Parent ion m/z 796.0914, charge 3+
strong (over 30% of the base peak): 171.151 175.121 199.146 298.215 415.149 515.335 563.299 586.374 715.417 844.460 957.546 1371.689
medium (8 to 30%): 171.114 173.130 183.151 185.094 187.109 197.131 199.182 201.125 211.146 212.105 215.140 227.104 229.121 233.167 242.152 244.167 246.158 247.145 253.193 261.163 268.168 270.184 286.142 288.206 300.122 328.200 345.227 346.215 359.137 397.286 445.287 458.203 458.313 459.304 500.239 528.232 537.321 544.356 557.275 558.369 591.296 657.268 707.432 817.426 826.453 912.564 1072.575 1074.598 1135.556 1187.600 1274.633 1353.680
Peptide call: VVVVFIDGWPSDDIEEAGIVAR
Match confidence: almost certain, 99%
Close rivals: nothing close
Calculated mass: 2385.2216 Da; Precursor mass error: +12.9 ppm; Intensity explained: 75%; Backbone bonds with an ion: 17 of 21; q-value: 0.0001; Neutral mass: 2385.252 Da; Residues the ladder does not order: I6-W9
Peak labels: 844.46: y8; 515.34: y5; 415.15: PSDD internal; 586.37: y6; 199.15: b2; 715.42: y7; 298.22: b3; 175.12: y1; 1371.69: y13; 171.15: a2; 957.55: y9; 345.23: y3; 1274.63: y12; 1072.58: y10; 346.22: VVF internal; 201.13: ID-CO internal; 1187.60: y11; 445.29: VVVF internal; 233.17: FI-CO internal; 300.12: PSD internal; 246.16: y2; 397.29: b4; 270.18: GIV internal; 185.09: PS internal; 247.15: VF internal; 359.14: DGW internal; 826.45: y8-H2O; 171.11: GI internal; 242.15: AGI internal; 1353.68: y13-H2O; 458.31: y4; 286.14: IDG internal; 528.23: PSDDI internal; 459.30: VVFI internal; 229.12: ID internal; 261.16: FI internal; 544.36: b5; 328.20: y3-NH3

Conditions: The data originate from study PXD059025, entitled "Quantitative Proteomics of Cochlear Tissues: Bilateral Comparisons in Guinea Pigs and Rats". The study covers Rattus norvegicus and Cavia porcellus. Experimental condition: run type: fraction series; material: cochlea (whole tissue); health: healthy; extract: SDS-PAGE in-gel trypsin digest; fraction: gel slice 4. Peptides were generated by digestion with trypsin. The instrument was Q Exactive, and the fragmentation method was HCD.